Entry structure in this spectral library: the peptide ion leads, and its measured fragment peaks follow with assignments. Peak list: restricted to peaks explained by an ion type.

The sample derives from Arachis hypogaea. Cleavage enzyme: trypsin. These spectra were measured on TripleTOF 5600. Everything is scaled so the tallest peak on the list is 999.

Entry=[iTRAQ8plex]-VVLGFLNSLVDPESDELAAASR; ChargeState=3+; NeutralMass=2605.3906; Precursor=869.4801
m/e	Height	Annotation
175.120	188	y1
184.074	85	NS-H2O internal
199.108	141	PE-CO internal
202.083	100	NS internal
227.103	153	PE internal
245.128	78	y2-NH3
262.152	88	y2
305.211	160	intact tag
314.138	74	PES internal
376.282	124	a1
404.227	182	y4
404.279	676	b1
475.263	197	y5
475.351	76	a2
503.346	652	b2
588.347	347	y6
616.425	341	b3
673.453	78	b4
717.385	385	y7
792.529	122	a5
820.521	999	b5
832.424	141	y8
919.451	299	y9
933.599	482	b6
1047.650	114	b7
1048.491	125	y10
1116.667	238	b8-H2O
1134.674	397	b8
1145.548	126	y11
1260.568	341	y12
1359.656	247	y13
Probability: 0.99